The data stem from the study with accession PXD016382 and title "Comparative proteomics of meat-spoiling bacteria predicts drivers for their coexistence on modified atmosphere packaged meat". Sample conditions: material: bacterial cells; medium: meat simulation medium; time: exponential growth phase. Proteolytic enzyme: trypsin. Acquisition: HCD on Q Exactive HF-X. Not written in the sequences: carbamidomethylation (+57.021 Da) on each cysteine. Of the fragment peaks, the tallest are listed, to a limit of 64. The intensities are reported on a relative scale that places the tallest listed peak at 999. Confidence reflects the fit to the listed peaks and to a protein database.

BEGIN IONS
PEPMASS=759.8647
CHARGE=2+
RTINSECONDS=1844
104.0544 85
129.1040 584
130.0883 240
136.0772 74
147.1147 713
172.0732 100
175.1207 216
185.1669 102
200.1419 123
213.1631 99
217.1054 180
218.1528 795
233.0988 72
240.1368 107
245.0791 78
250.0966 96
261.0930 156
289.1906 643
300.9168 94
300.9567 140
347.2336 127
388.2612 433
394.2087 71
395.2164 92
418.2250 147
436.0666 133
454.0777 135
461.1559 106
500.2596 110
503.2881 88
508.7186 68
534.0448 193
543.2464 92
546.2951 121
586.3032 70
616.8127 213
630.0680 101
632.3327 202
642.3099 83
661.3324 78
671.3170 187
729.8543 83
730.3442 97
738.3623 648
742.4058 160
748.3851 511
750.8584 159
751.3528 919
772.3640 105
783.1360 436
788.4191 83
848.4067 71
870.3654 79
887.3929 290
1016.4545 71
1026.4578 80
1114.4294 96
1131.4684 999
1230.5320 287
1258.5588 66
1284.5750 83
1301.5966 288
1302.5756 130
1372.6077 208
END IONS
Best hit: (+43.01)-QDREVTDEDVAAK (favoured, 70%)
Precursor neutral mass: 1517.715 Da
Annotation: 147.1147 [y1], 218.1528 [y2], 289.1906 [y3], 388.2612 [y4], 503.2881 [y5], 632.3327 [y6], 848.4067 [y8], 616.8127 [y11++], 172.0732 [b1], 671.3170 [b5], 772.3640 [b6], 887.3929 [b7], 508.7186 [b8++], 1131.4684 [b9], 1230.5320 [b10], 1372.6077 [b12], 129.1040 [y1-H2O], 130.0883 [y1-NH3], 200.1419 [y2-H2O], 730.3442 [y7-NH3], 870.3654 [b7-NH3], 1114.4294 [b9-NH3], 750.8584 [p-H2O++], 751.3528 [p-NH3++], 245.0791 [int DE], 461.1559 [int TDED]